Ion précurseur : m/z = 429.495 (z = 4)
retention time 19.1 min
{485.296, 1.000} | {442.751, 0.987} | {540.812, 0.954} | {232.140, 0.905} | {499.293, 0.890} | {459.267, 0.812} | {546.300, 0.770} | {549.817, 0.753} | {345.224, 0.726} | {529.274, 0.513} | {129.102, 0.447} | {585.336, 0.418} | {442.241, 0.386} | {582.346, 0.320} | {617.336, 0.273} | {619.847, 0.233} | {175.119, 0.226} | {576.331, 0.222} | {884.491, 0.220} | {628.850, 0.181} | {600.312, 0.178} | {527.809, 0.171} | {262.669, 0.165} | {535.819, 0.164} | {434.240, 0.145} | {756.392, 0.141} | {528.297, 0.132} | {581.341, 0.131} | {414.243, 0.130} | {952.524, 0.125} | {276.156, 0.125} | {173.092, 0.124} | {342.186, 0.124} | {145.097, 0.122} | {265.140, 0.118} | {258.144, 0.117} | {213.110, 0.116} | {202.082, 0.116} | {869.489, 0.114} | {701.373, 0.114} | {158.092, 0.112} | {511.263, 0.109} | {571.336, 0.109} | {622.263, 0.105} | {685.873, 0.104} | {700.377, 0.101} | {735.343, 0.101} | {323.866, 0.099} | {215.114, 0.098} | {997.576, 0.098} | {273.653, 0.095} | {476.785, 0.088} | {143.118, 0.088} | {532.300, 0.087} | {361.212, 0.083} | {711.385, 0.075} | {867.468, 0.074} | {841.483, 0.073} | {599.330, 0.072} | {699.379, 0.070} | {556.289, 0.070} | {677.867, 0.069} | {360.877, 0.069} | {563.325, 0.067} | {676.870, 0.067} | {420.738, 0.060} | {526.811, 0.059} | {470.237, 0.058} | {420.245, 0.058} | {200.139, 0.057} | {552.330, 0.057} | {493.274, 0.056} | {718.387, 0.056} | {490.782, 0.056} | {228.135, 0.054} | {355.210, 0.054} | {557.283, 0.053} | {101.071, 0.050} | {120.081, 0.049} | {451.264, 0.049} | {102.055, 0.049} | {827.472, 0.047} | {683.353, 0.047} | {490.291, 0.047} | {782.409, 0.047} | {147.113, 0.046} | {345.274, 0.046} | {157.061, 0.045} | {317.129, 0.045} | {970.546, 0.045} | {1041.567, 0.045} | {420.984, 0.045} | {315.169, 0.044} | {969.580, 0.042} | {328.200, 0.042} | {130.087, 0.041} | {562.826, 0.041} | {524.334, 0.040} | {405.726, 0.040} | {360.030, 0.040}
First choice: KGLGSRVEGITASNLGR [0.99]
Mods: none | Elemental formula: C71H127N25O24 | Theoretical neutral mass: 1713.9486 Da | Matched intensity: 67% | Backbone bonds with an ion: 9 of 16 | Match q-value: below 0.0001 | Protein: Uncharacterized protein (Amuc_0464, B2UNJ0) | Species: Akkermansia muciniphila | Observed mass: 1713.951 Da | Order taken from the database: K1-E8
Marked peaks: 102.055 -> immonium E | 145.097 -> TA-CO internal | 158.092 -> y1-NH3 | 173.092 -> TA internal | 175.119 -> y1 | 200.139 -> NL-CO internal | 202.082 -> SN internal | 215.114 -> y2-NH3 | 228.135 -> NL internal | 232.140 -> y2 | 258.144 -> LGS internal | 265.140 -> y5-NH3^2 | 273.653 -> y5^2 | 315.169 -> SNL internal | 328.200 -> y3-NH3 | 345.224 -> y3 | 405.726 -> b8-NH3^2 | 414.243 -> b8^2 | 434.240 -> b9-NH3^2 | 442.241 -> y4-NH3 | 442.751 -> b9^2 | 459.267 -> y4 | 490.291 -> b10-H2O^2 | 490.782 -> b10-NH3^2 | 499.293 -> b10^2 | 529.274 -> y5-NH3 | 540.812 -> b11-H2O^2 | 546.300 -> y5 | 549.817 -> b11^2 | 576.331 -> b12-H2O^2 | 585.336 -> b12^2 | 599.330 -> y6-H2O | 600.312 -> y6-NH3 | 617.336 -> y6 | 619.847 -> b13-H2O^2 | 628.850 -> b13^2 | 676.870 -> b14-H2O^2 | 685.873 -> b14^2 | 700.377 -> y7-H2O | 718.387 -> y7 | 827.472 -> b8 | 867.468 -> b9-NH3 | 884.491 -> b9 | 969.580 -> a10 | 997.576 -> b10

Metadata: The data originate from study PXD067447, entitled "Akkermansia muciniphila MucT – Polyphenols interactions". The material is from Akkermansia muciniphila ATCC BAA-835. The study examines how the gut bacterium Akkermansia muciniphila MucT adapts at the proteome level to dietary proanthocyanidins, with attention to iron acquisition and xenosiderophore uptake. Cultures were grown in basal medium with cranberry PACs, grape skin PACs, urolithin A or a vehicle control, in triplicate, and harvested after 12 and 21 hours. Conditions of this sample: strain: MucT (ATCC BAA-835); material: cells; medium: basal medium; treatment: vehicle control; time: 12 h. Peptides were produced with trypsin as the protease. The peptide ions were fragmented by HCD; the mass spectrometer was Orbitrap Exploris 480.